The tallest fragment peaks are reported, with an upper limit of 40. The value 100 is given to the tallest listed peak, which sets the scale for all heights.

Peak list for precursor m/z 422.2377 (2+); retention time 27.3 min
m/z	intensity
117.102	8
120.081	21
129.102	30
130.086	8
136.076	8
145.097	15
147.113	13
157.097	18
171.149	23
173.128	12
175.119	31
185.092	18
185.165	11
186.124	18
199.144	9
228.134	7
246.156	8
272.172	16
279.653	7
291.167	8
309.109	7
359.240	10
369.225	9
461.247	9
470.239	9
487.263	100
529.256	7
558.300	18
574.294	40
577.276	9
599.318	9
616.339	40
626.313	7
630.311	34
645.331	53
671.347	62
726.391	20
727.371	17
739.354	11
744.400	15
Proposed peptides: {"VVSPTNAR": 0.90, "VQQELAR": 0.10}
Another sequence also explains some of the peaks.
Monoisotopic mass: 842.4610 Da
Share of listed intensity explained: 27%
Bonds covered: 6 of 7
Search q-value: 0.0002
Source protein: GH18 domain-containing protein (g.25228, A0A1B6GPN3)
Precursor neutral mass: 842.461 Da
Annotation for the leading candidate:
| m/z | ion |
|---|---|
| 645.33 | y6 |
| 175.12 | y1 |
| 171.15 | a2 |
| 726.39 | y7-18 |
| 558.30 | y5 |
| 727.37 | y7-17 |
| 744.40 | y7 |
| 461.25 | y4 |
| 199.14 | b2 |
| 246.16 | y2 |
| 279.65 | y5^2+ |

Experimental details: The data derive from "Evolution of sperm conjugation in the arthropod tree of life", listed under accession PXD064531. Protein digestion was performed with trypsin. For these measurements the instrument was Orbitrap Fusion Lumos.